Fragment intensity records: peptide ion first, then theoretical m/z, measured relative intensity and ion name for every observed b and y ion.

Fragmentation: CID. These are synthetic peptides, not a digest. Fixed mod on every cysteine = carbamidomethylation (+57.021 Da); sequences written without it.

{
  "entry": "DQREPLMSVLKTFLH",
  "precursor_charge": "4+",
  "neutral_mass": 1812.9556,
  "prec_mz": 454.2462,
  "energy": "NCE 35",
  "ions": [[156.077,120,"y1"],[200.601,10,"b3++"],[208.618,10,"y3++"],[244.093,60,"b2"],[253.490,60,"y6+++"],[259.142,10,"y4++"],[265.122,100,"b4++"],[269.161,20,"y2"],[286.513,10,"y7+++"],[313.648,120,"b5++"],[315.524,20,"y8+++"],[323.190,30,"y5++"],[359.204,90,"y9+++"],[370.190,180,"b6++"],[379.732,50,"y6++"],[396.898,70,"y10+++"],[400.194,40,"b3"],[416.229,50,"y3"],[429.266,460,"y7++"],[433.236,90,"b11+++"],[435.711,679,"b7++"],[472.782,390,"y8++"],[479.227,20,"b8++"],[517.277,40,"y4"],[524.297,470,"y13+++"],[528.761,10,"b9++"],[529.237,220,"b4"],[538.302,999,"y9++"],[553.636,20,"b14+++"],[566.984,60,"y14+++"],[585.303,20,"b10++"],[594.844,180,"y10++"],[626.289,50,"b5"],[643.370,380,"y11++"],[645.372,30,"y5"],[707.892,20,"y12++"],[739.373,60,"b6"],[758.456,30,"y6"],[773.408,20,"b13++"]]
}

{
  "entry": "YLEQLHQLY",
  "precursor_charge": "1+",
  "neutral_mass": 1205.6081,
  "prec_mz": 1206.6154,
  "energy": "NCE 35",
  "ions": [[534.256,10,"b4"],[560.283,130,"y4"],[647.340,40,"b5"],[673.367,30,"y5"],[784.399,350,"b6"],[801.425,110,"y6"],[912.457,769,"b7"],[930.468,40,"y7"],[1025.542,999,"b8"],[1043.552,20,"y8"]]
}

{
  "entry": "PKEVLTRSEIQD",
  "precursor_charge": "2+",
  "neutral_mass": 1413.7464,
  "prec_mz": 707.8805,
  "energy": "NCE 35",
  "ions": [[226.155,40,"b2"],[262.103,60,"y2"],[355.198,40,"b3"],[375.187,50,"y3"],[454.266,60,"b4"],[504.230,20,"y4"],[520.790,40,"b9++"],[567.350,180,"b5"],[577.332,270,"b10++"],[591.262,60,"y5"],[641.362,999,"b11++"],[659.354,140,"y11++"],[668.398,80,"b6"],[747.363,70,"y6"],[824.499,80,"b7"],[848.411,160,"y7"],[911.531,30,"b8"],[961.495,170,"y8"],[1040.573,140,"b9"],[1060.563,140,"y9"],[1153.658,250,"b10"],[1189.606,180,"y10"]]
}

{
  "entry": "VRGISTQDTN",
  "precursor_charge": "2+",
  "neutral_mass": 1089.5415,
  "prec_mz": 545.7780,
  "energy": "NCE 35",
  "ions": [[234.108,190,"y2"],[256.177,51,"b2"],[257.161,38,"b5++"],[313.198,51,"b3"],[349.135,114,"y3"],[371.714,25,"b7++"],[426.282,455,"b4"],[429.227,152,"b8++"],[477.194,190,"y4"],[479.751,999,"b9++"],[496.244,253,"y9++"],[513.314,354,"b5"],[578.242,126,"y5"],[614.362,228,"b6"],[665.274,240,"y6"],[742.421,480,"b7"],[778.358,13,"y7"],[835.379,139,"y8"],[857.448,455,"b8"],[958.495,392,"b9"],[991.480,13,"y9"]]
}

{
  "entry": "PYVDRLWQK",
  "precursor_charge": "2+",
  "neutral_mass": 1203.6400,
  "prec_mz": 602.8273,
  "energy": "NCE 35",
  "ions": [[261.123,440,"b2"],[275.171,110,"y2"],[287.671,10,"y4++"],[316.164,30,"b5++"],[360.192,80,"b3"],[365.722,10,"y5++"],[372.706,10,"b6++"],[461.251,240,"y3"],[465.745,70,"b7++"],[472.769,230,"y7++"],[475.219,579,"b4"],[529.775,609,"b8++"],[554.301,320,"y8++"],[574.335,240,"y4"],[631.320,240,"b5"],[730.436,819,"y5"],[744.404,430,"b6"],[845.463,450,"y6"],[930.483,999,"b7"],[944.531,949,"y7"],[1058.542,799,"b8"],[1107.595,160,"y8"]]
}

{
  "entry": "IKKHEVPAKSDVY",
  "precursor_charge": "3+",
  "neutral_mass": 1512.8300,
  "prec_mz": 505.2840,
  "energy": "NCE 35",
  "ions": [[182.081,160,"y1"],[242.186,40,"b2"],[281.150,30,"y2"],[318.695,40,"b5++"],[368.229,999,"b6++"],[370.281,30,"b3"],[390.200,739,"y7++"],[396.177,10,"y3"],[416.756,50,"b7++"],[439.735,40,"y8++"],[452.274,20,"b8++"],[483.209,70,"y4"],[516.322,30,"b9++"],[559.838,20,"b10++"],[572.785,140,"y10++"],[611.304,40,"y5"],[617.351,150,"b11++"],[636.383,180,"b5"],[666.885,809,"b12++"],[682.341,40,"y6"],[700.880,130,"y12++"],[735.451,430,"b6"],[779.393,749,"y7"],[878.462,20,"y8"]]
}

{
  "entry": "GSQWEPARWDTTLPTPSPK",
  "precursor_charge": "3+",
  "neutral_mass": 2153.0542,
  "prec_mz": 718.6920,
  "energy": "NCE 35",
  "ions": [[313.679,40,"y6++"],[370.221,30,"y7++"],[428.250,30,"y4"],[456.720,60,"b8++"],[459.199,30,"b4"],[471.269,30,"y9++"],[528.782,10,"y10++"],[549.759,10,"b9++"],[588.241,160,"b5"],[607.273,60,"b10++"],[621.822,10,"y11++"],[626.351,999,"y6"],[657.797,90,"b11++"],[699.872,100,"y12++"],[708.321,110,"b12++"],[735.391,10,"y13++"],[739.435,90,"y7"],[756.331,639,"b7"],[764.863,729,"b13++"],[783.917,280,"y14++"],[840.483,120,"y8"],[848.439,170,"y15++"],[863.913,30,"b15++"],[912.432,30,"b8"],[941.530,350,"y9"],[955.955,110,"b17++"],[1005.508,30,"y17++"],[1098.512,10,"b9"]]
}

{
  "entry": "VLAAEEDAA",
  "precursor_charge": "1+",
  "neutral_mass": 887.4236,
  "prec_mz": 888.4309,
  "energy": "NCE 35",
  "ions": [[484.277,40,"b5"],[534.204,20,"y5"],[605.241,30,"y6"],[613.319,80,"b6"],[676.278,50,"y7"],[728.346,300,"b7"],[799.383,999,"b8"]]
}

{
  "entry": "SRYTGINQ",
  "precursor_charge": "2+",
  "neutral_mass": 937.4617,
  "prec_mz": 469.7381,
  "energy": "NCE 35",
  "ions": [[147.076,123,"y1"],[244.140,247,"b2"],[261.119,584,"y2"],[339.682,22,"b6++"],[374.203,112,"y3"],[396.704,146,"b7++"],[407.204,56,"b3"],[431.225,90,"y4"],[508.251,123,"b4"],[532.273,56,"y5"],[565.273,45,"b5"],[678.357,999,"b6"],[695.336,67,"y6"],[792.400,505,"b7"]]
}